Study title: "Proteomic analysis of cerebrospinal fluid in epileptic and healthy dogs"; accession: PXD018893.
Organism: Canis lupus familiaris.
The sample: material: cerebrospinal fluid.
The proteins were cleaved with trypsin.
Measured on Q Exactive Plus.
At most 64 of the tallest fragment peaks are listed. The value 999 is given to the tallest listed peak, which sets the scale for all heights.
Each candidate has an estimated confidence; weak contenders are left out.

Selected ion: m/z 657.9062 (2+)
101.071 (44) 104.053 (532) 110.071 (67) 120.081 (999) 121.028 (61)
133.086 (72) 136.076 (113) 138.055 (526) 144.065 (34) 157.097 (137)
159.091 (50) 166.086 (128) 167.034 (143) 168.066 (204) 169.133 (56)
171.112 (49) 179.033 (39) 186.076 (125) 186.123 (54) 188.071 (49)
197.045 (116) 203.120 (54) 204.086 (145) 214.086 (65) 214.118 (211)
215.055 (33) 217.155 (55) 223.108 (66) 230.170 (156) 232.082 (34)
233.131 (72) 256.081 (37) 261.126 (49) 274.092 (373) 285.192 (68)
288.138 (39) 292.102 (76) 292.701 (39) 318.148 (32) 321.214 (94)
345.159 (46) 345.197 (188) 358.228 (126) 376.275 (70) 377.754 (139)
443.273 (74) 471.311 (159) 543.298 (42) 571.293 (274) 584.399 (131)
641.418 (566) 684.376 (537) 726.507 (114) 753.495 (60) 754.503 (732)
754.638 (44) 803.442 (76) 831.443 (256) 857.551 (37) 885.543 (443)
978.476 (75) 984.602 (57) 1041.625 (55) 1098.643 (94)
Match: (tmt)-GAIIGLMVGGVV
Probability correct: 99%
Elemental formula: C57[13C]4H108N13[15N]O15S | Theoretical neutral mass: 1313.7944 Da | Precursor mass error: +2.6 ppm | Share of listed intensity explained: 37% | Cleavages seen: 9 of 11 | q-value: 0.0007 | Precursor neutral mass: 1313.798 Da
Identified fragments:
104.05 → imm M
214.12 → internal VGG
217.16 → y_2
230.17 → intact tag
288.14 → internal MVG
345.16 → internal MVGG
358.23 → b_2
471.31 → b_3
584.40 → b_4
641.42 → b_5
726.51 → a_6
754.50 → b_6
857.55 → a_7
885.54 → b_7
984.60 → b_8
1041.63 → b_9
1098.64 → b_10